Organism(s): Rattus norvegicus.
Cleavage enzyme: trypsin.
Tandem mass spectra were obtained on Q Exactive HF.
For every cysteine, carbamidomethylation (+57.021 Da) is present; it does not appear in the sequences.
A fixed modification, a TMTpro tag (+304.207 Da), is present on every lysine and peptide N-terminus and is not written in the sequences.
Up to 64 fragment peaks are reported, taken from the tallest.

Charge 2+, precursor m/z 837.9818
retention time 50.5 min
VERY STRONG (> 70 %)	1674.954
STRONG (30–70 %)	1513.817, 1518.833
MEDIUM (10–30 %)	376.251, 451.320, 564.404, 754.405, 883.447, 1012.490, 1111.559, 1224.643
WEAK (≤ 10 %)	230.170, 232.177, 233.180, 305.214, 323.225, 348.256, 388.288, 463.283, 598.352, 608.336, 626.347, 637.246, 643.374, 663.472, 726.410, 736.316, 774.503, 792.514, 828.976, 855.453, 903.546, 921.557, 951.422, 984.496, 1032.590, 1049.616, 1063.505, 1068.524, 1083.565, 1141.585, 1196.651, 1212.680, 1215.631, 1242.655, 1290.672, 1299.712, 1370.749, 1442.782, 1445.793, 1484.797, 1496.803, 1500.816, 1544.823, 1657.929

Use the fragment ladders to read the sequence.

At charge 2+, a precursor m/z of 837.9818 gives a neutral mass of 1673.949 Da.

y series, read from the C-terminus, beginning at water plus a proton (19.018):
y1 451.320: +432.302 = K(+304.21)
y2 564.404: +113.084 = L/I
y3 663.472: +99.068 = V
y4 792.514: +129.042 = E
y5 921.557: +129.043 = E
y6 1049.616: +128.059 = Q
y7 1212.680: +163.064 = Y
y8 1299.712: +87.032 = S
Gap from the last y ion to MH+: 375.24 = A with the terminal +304.21

From the N-terminus, the b series, with one proton (1.007) as its origin:
b1 376.251: +375.244 = A with the terminal +304.21
b2 463.283: +87.032 = S
b3 626.347: +163.064 = Y
b4 754.405: +128.058 = Q
b5 883.447: +129.042 = E
b6 1012.490: +129.043 = E
b7 1111.559: +99.069 = V
b8 1224.643: +113.084 = L/I
(MH+ - H2O) less the final b ion: 432.30 = K(+304.21)

The spectrum matches ASYQEEVIK, whose calculated mass is 1673.949 Da. Note that the steps do not separate L from I.

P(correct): 0.99
Ions assigned: y1 = 451.320; y2 = 564.404; y3 = 663.472; y4 = 792.514; y5 = 921.557; y6 = 1049.616; y7 = 1212.680; y8 = 1299.712; b1 = 376.251; b2 = 463.283; b3 = 626.347; b4 = 754.405; b5 = 883.447; b6 = 1012.490; b7 = 1111.559; b8 = 1224.643; y4-H2O = 774.503; y5-H2O = 903.546; y6-NH3 = 1032.590; b3-H2O = 608.336; a1 = 348.256; a3 = 598.352; a4 = 726.410; a5 = 855.453; a6 = 984.496; a7 = 1083.565; a8 = 1196.651; precursor-H2O(2+) = 828.976; precursor = 1674.954; tag ion = 305.214